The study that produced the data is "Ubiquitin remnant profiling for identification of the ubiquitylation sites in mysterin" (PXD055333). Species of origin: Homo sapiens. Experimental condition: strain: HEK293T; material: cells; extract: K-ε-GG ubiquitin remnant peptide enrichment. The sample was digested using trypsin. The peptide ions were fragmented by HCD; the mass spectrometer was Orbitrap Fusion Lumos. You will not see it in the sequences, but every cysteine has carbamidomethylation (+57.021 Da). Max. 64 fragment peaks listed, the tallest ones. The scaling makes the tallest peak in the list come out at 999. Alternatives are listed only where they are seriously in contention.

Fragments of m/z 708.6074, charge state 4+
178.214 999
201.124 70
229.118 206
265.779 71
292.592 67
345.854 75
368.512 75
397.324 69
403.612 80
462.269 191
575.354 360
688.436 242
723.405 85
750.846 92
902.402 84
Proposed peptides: {"EVIPFLK(gg)EHMDEVCSSQLLTSVR": "60%"}
Observed mass: 2830.400 Da
Interpreted peaks: {"y4": 462.269, "y5": 575.354, "y6": 688.436, "b2": 229.118, "a2": 201.124}